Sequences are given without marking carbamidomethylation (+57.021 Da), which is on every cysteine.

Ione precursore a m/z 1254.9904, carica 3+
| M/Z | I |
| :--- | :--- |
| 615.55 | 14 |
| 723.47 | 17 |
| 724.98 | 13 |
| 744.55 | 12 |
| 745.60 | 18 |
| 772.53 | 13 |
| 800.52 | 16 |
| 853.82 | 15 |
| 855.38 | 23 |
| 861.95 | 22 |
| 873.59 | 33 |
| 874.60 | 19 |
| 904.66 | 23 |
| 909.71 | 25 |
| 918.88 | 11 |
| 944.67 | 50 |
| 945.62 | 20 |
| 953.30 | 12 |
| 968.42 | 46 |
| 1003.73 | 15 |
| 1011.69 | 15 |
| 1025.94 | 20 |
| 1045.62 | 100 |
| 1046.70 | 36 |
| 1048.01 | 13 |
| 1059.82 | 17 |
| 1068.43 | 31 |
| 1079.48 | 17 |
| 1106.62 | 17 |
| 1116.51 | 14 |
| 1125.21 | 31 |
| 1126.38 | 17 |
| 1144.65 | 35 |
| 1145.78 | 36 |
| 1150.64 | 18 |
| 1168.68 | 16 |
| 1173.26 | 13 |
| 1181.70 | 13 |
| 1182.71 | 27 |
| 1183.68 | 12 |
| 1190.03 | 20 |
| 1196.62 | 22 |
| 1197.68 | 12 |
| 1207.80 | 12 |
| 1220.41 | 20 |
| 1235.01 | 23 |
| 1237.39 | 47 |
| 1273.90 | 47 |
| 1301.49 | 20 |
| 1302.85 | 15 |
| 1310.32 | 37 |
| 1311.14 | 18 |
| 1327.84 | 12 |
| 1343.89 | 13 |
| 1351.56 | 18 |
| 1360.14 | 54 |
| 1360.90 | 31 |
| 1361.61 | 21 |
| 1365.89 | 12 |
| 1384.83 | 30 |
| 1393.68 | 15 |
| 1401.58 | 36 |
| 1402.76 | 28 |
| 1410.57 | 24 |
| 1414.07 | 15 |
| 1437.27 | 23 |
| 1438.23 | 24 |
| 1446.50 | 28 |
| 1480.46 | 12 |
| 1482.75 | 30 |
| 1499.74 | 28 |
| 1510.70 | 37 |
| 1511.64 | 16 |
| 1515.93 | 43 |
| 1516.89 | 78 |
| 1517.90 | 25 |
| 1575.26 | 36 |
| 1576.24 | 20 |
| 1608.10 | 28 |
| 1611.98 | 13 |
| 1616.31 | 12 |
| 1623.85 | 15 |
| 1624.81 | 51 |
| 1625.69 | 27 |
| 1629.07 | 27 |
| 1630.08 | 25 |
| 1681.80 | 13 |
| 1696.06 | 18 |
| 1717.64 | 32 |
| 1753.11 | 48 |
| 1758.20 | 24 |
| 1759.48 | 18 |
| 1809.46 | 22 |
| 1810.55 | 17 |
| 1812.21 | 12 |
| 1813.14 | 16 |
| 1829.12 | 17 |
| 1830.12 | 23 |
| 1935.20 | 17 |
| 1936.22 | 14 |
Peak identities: y6 (615.55); y7 (744.55); y8 (873.59); y9 (944.67); y10 (1045.62); y11 (1144.65); y12 (1273.90); y14 (1515.93); y15 (1629.07); y16 (1758.20); y17 (1829.12); y28++ (1482.75); b8 (800.52); b16 (1608.10); b18++ (918.88); b19 (1935.20); b19++ (968.42); b20++ (1003.73); b21++ (1068.43); b25++ (1310.32); b26++ (1360.14); b27++ (1410.57); b29++ (1510.70); b30++ (1575.26); b31++ (1624.81); b32++ (1681.80); y13-NH3 (1384.83); y15-NH3 (1611.98); b18-H2O++ (909.71); b25-H2O++ (1301.49); b23++ or a12 (1181.70); y13 or b27-H2O++ (1401.58); y8 isotope (874.60); y9 isotope (945.62); y10 isotope (1046.70); y15 isotope (1630.08); y17 isotope (1830.12); b19 isotope (1936.22)
Ranked matches:
#1 LN[Deamidated]GGAMRVPTPNVSLVDLVAELNQEVTAEEVNAALK - 0.70
#2 LNGGAMRVPTPN[Deamidated]VSLVDLVAELNQEVTAEEVNAALK - 0.10
#3 LNGGAMR[Deamidated]VPTPNVSLVDLVAELNQEVTAEEVNAALK - 0.05
The fragments leave the site open.
Neutral mass: 3761.949 Da

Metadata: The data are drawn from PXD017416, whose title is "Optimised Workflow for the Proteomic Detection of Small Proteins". The sample analysed here came from Bacillus subtilis subsp. subtilis str. 168. Sample details: strain: 168 trp+; material: cells (intracellular proteins); extract: Lys-C digest; method: LTQ Orbitrap Elite, CID. Fragmented by CID. Fragment masses are of low resolution, good to about 0.5 m/z.